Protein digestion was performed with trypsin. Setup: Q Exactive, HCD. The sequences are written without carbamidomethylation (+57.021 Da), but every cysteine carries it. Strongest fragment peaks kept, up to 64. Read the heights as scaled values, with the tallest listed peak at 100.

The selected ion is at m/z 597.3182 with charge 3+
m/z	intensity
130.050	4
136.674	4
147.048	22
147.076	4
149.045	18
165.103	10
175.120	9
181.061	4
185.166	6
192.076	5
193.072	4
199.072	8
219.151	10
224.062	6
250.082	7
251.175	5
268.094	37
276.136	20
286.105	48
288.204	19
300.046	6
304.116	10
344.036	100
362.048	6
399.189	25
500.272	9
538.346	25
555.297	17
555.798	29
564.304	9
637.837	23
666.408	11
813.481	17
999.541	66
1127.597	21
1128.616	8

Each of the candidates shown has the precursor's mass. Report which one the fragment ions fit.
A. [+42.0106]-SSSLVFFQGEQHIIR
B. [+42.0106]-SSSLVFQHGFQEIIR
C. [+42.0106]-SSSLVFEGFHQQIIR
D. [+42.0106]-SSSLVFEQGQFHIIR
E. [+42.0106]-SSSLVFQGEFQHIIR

Candidate E. b and y ions that find a matching peak: 9 for A, 9 for B, 7 for C, 9 for D and 12 for E.

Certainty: 99%
Peak assignments: y1 175.120 | y2 288.204 | y4 538.346 | y5 666.408 | y6 813.481 | y8 999.541 | y8^2+ 500.272 | y9 1127.597 | y9^2+ 564.304 | y10^2+ 637.837 | b1 130.050 | b3 304.116 | y9-H2O^2+ 555.297 | y9-NH3^2+ 555.798 | b2-H2O 199.072 | b3-H2O 286.105 | b4-H2O 399.189 | FQ internal 276.136